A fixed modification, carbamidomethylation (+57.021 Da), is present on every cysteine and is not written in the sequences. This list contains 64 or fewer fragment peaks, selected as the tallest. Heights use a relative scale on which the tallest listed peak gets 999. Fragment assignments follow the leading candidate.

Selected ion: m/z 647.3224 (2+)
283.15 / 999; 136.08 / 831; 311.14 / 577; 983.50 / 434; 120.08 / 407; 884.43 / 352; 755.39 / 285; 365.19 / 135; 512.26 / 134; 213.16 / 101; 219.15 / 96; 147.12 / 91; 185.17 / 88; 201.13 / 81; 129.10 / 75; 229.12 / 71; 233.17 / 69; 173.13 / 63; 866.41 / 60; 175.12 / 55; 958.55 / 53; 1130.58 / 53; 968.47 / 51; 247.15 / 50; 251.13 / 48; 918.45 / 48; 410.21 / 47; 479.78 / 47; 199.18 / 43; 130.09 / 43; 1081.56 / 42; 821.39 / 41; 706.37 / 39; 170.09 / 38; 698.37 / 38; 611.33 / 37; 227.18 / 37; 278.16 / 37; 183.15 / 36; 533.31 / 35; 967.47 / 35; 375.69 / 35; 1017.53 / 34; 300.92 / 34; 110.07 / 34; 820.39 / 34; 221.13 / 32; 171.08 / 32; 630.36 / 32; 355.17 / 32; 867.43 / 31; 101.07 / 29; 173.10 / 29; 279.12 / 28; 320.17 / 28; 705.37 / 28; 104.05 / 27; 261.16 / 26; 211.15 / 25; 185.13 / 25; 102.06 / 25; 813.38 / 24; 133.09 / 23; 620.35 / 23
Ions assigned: y1 +K at 147.12, y2 +M at 278.16, y3 +S at 365.19, y4 +F at 512.26, y5 +V at 611.33, y6 +S at 698.37, y7 +G at 755.39, y8 +E at 884.43, y9 +V at 983.50, y10 +F at 1130.58, b2 +YF at 311.14, b3 +V at 410.21, y1-H2O at 129.10, y1-NH3 at 130.09, y8-H2O at 866.41, a2 at 283.15, int(VE-CO) at 201.13, int(FV-CO) at 219.15, int(VE) at 229.12, int(FV) at 247.15, imm. E at 102.06, imm. M at 104.05, imm. F at 120.08, imm. Y at 136.08
Peptide: YFVEGSVFSMK
Assignment confidence: secure, 99%
Close rivals: -
Calculated monoisotopic mass: 1292.6111 Da; Precursor error: +14.8 ppm; Backbone bonds with an ion: 10 of 10; Order not shown by the fragments: none

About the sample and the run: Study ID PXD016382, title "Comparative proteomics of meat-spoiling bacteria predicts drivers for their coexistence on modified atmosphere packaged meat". Recorded for this sample: material: bacterial cells; medium: meat simulation medium; time: exponential growth phase. The protein sample was treated with trypsin for digestion. Note that the data were acquired on Q Exactive HF-X with HCD fragmentation.